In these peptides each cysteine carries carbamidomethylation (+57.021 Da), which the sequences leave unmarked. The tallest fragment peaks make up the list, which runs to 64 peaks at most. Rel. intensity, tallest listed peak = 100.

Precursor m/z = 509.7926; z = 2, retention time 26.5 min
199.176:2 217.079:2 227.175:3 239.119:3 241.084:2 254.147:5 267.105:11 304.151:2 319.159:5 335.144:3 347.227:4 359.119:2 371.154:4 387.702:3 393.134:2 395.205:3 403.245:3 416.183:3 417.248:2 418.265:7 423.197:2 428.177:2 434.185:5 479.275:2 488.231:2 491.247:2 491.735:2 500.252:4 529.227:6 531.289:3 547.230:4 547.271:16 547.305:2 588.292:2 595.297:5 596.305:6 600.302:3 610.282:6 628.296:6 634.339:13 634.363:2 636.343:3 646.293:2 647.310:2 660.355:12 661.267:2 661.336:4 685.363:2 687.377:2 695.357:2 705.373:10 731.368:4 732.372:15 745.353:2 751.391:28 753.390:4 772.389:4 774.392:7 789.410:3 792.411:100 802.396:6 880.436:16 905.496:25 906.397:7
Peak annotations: 347.227 -> y3 +TVK; 418.265 -> y4 +A; 547.305 -> y5 +E; 634.339 -> y6 +S; 705.373 -> y7 +A; 792.411 -> y8 +S; 905.496 -> y9 +L; 227.175 -> b2 +IL; 687.377 -> y7-H2O; 774.392 -> y8-H2O; 387.702 -> y8-H2O 2+
Proposed sequence: ILSASEATVK
Confidence: 99%
Other possibilities: none found
Mods: none | Calculated mass: 1017.5706 Da | Precursor mass error: +0.0 ppm | Share of listed intensity explained: 41% | Bonds covered: 7 of 9 | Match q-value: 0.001 | Protein: RNA-binding protein FXR1 (FXR1, P51114) | Taxon: Homo sapiens | Neutral mass: 1017.571 Da | Cleavage: one end was not made by the enzyme

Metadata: The sample was sourced from Homo sapiens. Experimental condition: strain: FreeStyle 293-F; material: cells; treatment: biotinylated GCGR antagonist; dose: 1 µM; time: 10 min. The peptides result from digestion with trypsin.